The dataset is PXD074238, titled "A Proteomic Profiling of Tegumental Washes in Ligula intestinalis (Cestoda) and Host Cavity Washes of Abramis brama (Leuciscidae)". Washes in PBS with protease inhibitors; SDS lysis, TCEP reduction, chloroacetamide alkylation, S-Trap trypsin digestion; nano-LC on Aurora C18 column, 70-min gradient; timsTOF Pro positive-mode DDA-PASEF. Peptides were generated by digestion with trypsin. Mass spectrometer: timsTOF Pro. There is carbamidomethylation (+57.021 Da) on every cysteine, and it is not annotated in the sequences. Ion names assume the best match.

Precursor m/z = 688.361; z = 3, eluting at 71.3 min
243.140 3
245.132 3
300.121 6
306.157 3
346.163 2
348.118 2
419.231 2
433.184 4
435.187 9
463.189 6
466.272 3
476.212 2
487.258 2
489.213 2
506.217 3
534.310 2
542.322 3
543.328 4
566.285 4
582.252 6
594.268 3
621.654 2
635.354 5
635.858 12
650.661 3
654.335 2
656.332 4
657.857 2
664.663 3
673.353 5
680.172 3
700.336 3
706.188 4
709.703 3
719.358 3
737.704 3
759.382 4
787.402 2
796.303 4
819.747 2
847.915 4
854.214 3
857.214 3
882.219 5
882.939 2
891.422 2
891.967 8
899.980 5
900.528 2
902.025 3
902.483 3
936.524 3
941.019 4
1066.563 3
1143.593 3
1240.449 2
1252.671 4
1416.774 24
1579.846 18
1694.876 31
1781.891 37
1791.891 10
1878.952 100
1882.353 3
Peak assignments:
int(LM)	245.132
y4	542.322
y11²⁺	635.354
y5-NH3	656.332
y5	673.353
y15-NH3²⁺	882.939
y11-NH3	1252.671
y12	1416.774
y13	1579.846
y14	1694.876
y15	1781.891
b16	1791.891
y16	1878.952
Proposed peptides: {"LAPSDYFGEIALLMNRPR": "high"}
Formula: C93H147N25O26S; Calculated mass: 2062.0670 Da; Bonds covered: 9 of 17; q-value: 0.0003